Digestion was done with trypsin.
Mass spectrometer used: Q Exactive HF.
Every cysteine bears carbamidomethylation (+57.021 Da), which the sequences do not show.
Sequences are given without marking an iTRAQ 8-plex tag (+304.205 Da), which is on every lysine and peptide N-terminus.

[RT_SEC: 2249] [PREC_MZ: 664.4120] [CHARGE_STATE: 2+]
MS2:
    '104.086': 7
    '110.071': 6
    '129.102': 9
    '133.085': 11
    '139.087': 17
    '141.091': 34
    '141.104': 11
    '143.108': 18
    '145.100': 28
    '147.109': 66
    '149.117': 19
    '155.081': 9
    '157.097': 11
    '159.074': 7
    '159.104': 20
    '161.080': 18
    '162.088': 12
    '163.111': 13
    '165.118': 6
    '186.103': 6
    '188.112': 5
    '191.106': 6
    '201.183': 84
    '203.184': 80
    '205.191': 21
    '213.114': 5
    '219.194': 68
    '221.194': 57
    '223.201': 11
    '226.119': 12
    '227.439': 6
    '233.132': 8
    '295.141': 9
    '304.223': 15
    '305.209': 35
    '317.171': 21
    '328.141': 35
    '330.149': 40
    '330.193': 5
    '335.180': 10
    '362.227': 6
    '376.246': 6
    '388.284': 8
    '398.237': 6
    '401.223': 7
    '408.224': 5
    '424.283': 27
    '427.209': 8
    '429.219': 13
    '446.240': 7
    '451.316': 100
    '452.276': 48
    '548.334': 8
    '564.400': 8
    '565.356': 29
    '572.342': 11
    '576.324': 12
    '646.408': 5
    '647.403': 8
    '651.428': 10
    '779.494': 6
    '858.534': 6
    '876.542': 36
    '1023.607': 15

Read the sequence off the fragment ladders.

Precursor m/z = 664.4120, charge = 2+, neutral mass = 1326.809 Da.

With water plus a proton (19.018) as the starting point, the y ladder from the C-terminus reads:
y1 451.316: +432.298 = K(+304.21)
y2 564.400: +113.084 = L/I
y3 651.428: +87.028 = S
y? 779.494: +128.066 = maybe Q, or A + G; order not shown
y? 876.542: +97.048 = P
MH+ minus the last y ion: 451.27 = F with the terminal +304.21

Result: FP{128.066}SLK, incomplete where a mass is shown. L = Leu or Ile.

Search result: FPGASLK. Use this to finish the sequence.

The gap of 128.066 is GA, calculated 128.059.
Whole peptide: calculated 1326.812 Da, measured 1326.809.

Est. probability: 95%
Marked peaks: 305.209: tag ion | 424.283: a1 | 451.316: y1 | 452.276: b1 | 564.400: y2 | 651.428: y3 | 779.494: y5 | 858.534: y6-H2O | 876.542: y6